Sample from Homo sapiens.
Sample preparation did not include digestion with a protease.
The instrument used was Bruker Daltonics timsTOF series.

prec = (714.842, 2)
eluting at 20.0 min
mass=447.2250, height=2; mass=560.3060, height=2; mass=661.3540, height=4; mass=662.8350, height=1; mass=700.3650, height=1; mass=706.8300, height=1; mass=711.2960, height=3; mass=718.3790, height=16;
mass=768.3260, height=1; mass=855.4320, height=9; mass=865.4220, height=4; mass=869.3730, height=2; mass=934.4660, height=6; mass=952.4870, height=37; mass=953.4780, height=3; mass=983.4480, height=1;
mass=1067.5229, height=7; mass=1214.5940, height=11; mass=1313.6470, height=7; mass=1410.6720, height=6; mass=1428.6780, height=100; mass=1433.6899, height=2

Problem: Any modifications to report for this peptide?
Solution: No, nothing to report.

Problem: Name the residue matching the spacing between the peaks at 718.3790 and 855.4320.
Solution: Observed difference: 137.0530. Matching residue: histidine (H). Residue mass: 137.0589.

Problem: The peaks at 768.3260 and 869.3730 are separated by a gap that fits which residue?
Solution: With a residue mass of 101.0477, threonine (T) matches the gap of 101.0470.

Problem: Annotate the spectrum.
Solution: 447.2250 [y(5)], 560.3060 [y(6)], 661.3540 [y(7)], 700.3650 [y(8)-H2O], 711.2960 [b(6)], 718.3790 [y(8)], 768.3260 [b(7)], 855.4320 [y(9)], 869.3730 [b(8)], 934.4660 [y(10)-H2O], 952.4870 [y(10)], 953.4780 [y(10) M+1], 1067.5229 [y(11)], 1214.5940 [y(12)], 1313.6470 [y(13)], 1428.6780 [p]

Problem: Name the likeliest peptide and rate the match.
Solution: DVFDPHGTLSGGAR (secure, 99%)